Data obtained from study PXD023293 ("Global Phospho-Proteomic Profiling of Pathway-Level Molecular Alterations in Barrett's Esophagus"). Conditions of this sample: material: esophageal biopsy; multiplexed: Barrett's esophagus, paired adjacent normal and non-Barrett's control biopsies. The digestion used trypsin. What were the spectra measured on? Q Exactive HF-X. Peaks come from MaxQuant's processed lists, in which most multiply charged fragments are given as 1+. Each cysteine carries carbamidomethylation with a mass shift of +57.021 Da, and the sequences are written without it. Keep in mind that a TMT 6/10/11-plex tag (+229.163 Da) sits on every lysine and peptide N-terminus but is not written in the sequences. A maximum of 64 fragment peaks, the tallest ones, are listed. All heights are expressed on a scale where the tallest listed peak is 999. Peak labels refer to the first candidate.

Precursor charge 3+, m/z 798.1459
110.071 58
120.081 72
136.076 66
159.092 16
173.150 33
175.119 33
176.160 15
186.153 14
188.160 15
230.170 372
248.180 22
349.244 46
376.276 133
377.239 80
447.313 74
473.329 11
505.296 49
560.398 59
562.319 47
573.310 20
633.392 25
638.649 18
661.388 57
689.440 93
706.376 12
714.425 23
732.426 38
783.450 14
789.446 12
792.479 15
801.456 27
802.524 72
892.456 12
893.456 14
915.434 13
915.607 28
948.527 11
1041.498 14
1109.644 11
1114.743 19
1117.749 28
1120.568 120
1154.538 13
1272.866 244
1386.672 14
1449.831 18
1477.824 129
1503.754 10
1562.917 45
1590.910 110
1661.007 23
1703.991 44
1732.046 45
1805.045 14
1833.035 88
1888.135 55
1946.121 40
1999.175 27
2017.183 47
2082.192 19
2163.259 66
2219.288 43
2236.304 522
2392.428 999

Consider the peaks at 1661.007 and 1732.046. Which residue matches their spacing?
Delta = 71.039; match: alanine (A) (residue mass 71.037).

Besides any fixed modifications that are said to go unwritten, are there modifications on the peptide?
Modifications to report: none.

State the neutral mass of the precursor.
That works out to 2391.416 Da: (m/z − 1.00728) × 3.

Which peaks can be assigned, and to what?
| m/z | ion |
|---|---|
| 376.276 | y1 +K |
| 447.313 | y2 +A |
| 560.398 | y3 +L |
| 689.440 | y4 +E |
| 802.524 | y5 +I |
| 915.607 | y6 +L |
| 1272.866 | y7 +K |
| 1661.007 | y10 +CLD |
| 1732.046 | y11 +A |
| 1888.135 | y13 +GV |
| 377.239 | b1 +F |
| 505.296 | b2 +Q |
| 562.319 | b3 +G |
| 661.388 | b4 +V |
| 732.426 | b5 +A |
| 892.456 | b6 +C |
| 1120.568 | b8 +LD |
| 1477.824 | b9 +K |
| 1590.910 | b10 +L |
| 1703.991 | b11 +I |
| 1833.035 | b12 +E |
| 1946.121 | b13 +L |
| 349.244 | a1 |
| 633.392 | a4 |
| 1449.831 | a9 |
| 1562.917 | a10 |
| 1805.045 | a12 |
| 2392.428 | parent |
| 120.081 | Imm-F |
| 230.170 | whole tag |
| 893.456 | b6 isotope |

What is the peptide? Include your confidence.
FQGVACLDKLIELAK, probability 0.99

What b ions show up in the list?
b1, b2, b3, b4, b5, b6, b8, b9, b10, b11, b12 and b13.